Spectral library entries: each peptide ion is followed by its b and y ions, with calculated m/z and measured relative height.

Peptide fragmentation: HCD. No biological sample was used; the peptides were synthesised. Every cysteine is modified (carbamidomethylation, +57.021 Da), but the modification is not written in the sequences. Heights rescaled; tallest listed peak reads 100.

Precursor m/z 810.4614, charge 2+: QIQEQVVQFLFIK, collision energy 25
147.1128	40	y1
242.1499	50	b2
260.1969	40	y2
370.2085	20	b3
407.2653	60	y3
499.2511	10	b4
520.3494	30	y4
627.3097	20	b5
667.4178	30	y5
689.8901	20	y11²⁺
726.3781	20	b6
795.4763	60	y6
894.5447	100	y7
953.5051	10	b8
993.6132	50	y8
1121.6718	40	y9
1250.7144	50	y10
1378.7729	60	y11

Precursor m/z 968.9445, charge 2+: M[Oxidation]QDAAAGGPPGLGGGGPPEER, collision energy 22
175.1190	14	y1
276.1013	11	b2
304.1616	11	y2
391.1282	11	b3
462.1653	26	b4
530.2569	3	y4
533.2025	43	b5
604.2396	43	b6
610.3069	11	y13²⁺
627.3097	34	y5
661.2610	23	b7
684.3311	11	y6
718.2825	54	b8
741.3526	9	y7
798.3741	14	y8
815.3352	9	b9
831.3975	9	y19²⁺
855.3955	49	y9
1082.4935	26	b12
1122.5538	20	y12
1139.5150	9	b13
1196.5365	6	b14
1219.6066	100	y13
1253.5579	9	b15
1276.6281	43	y14
1310.5793	17	b16
1333.6495	83	y15
1404.6866	57	y16
1475.7238	20	y17
1546.7609	9	y18
1633.7275	6	b19
1661.7878	11	y19
1762.7701	9	b20

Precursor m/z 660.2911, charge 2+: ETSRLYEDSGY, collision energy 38
182.0812	100	y1
239.1026	46	y2
474.2307	21	b4
587.3148	9	b5
750.3781	15	b6
879.4207	12	b7
994.4476	60	b8
1081.4796	13	b9
1089.4847	9	y9
1138.5011	14	b10

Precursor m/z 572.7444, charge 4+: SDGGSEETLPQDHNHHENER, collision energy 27
175.1190	2	y1
203.0663	20	b2
260.0877	3	b3
317.1092	2	b4
342.6566	2	y5²⁺
471.5399	22	y11³⁺
509.2346	5	y12³⁺
536.7370	4	y8²⁺
542.9171	4	y13³⁺
547.2471	2	y4
585.9313	6	y14³⁺
594.2505	3	y9²⁺
628.9455	5	y15³⁺
657.9562	11	y16³⁺
658.2798	8	y10²⁺
676.9633	6	y17³⁺
684.3060	5	y5
695.9705	41	y18³⁺
706.8062	100	y11²⁺
734.3128	4	y19³⁺
763.3482	8	y12²⁺
813.8720	16	y13²⁺
878.3933	13	y14²⁺
942.9146	3	y15²⁺
1072.4667	2	y8

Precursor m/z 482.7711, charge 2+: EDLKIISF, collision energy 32
166.0863	100	y1
245.0768	9	b2
253.1183	70	y2
358.1609	5	b3
366.2024	2	y3
486.2558	4	b4
599.3399	17	b5
607.3813	8	y5
712.4240	5	b6
720.4655	5	y6
799.4560	3	b7
835.4924	2	y7

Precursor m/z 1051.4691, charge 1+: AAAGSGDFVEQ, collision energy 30
143.0815	12	b2
147.0764	17	y1
214.1186	11	b3
271.1401	14	b4
276.1190	37	y2
358.1721	16	b5
375.1874	14	y3
522.2559	16	y4
530.2205	90	b7
677.2889	100	b8
776.3574	34	b9
905.4000	17	b10
909.3948	10	y9

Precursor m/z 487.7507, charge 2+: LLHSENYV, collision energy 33
118.0863	88	y1
281.1496	23	y2
347.6796	5	b6²⁺
364.2343	58	b3
451.2664	16	b4
580.3090	28	b5
694.3519	100	b6
857.4152	28	b7

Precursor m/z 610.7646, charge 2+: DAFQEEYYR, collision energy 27
175.1190	10	y1
187.0713	26	b2
334.1397	19	b3
338.1823	17	y2
444.1983	10	y6²⁺
462.1983	6	b4
501.2456	23	y3
517.7325	42	y7²⁺
591.2409	5	b5
630.2882	38	y4
720.2835	2	b6
759.3308	100	y5
883.3469	1	b7
887.3893	73	y6
1034.4578	22	y7

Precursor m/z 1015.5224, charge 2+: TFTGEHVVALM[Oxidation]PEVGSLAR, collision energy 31
175.1190	15	y1
246.1561	4	y2
249.1234	14	b2
350.1711	4	b3
359.2401	4	y3
407.1925	4	b4
503.2936	18	y5
536.2351	6	b5
602.3621	19	y6
673.2940	100	b6
731.4046	4	y7
747.9085	22	y14²⁺
772.3624	94	b7
828.4574	98	y8
871.4308	56	b8
891.4644	10	y17²⁺
942.4680	41	b9
975.4928	29	y9
1055.5520	31	b10
1088.5769	21	y10
1159.6140	51	y11
1202.5874	16	b11
1258.6824	70	y12
1357.7509	22	y13
1428.6827	2	b13
1494.8097	8	y14

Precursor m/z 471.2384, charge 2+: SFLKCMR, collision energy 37
175.1190	20	y1
235.1077	31	b2
297.6461	9	y4²⁺
306.1594	9	y2
354.1882	9	y5²⁺
427.7224	6	y6²⁺
466.1901	63	y3
594.2850	100	y4
707.3691	87	y5
854.4375	2	y6

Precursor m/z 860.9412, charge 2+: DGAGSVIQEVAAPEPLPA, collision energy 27
187.1077	100	y2
244.0928	4	b3
300.1918	2	y3
397.2445	11	y4
487.2147	4	b6
600.2988	4	b7
623.3399	13	y6
694.3770	9	y7
728.3574	3	b8
765.4141	3	y8
857.4000	6	b9
956.4683	7	b10
1027.5055	9	b11
1098.5426	17	b12
1324.6379	2	b14

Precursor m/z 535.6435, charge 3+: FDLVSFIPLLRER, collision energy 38
175.1190	18	y1
263.1026	48	b2
304.1616	3	y2
376.1867	14	b3
392.2454	47	y6²⁺
448.7874	14	y7²⁺
460.2627	2	y3
522.3217	12	y8²⁺
565.8376	100	y9²⁺
573.3467	2	y4
615.3719	46	y10²⁺
671.9139	33	y11²⁺
686.4308	3	y5
729.4274	22	y12²⁺
783.4835	52	y6
896.5676	4	y7
1043.6360	2	y8
1130.6681	4	y9

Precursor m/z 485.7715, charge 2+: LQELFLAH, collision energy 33
156.0768	100	y1
227.1139	59	y2
242.1499	39	b2
244.1368	2	y4²⁺
300.6788	3	y5²⁺
340.1979	26	y3
371.1925	14	b3
429.2294	1	y7²⁺
487.2664	28	y4
600.3504	17	y5
631.3450	2	b5
729.3930	32	y6
857.4516	4	y7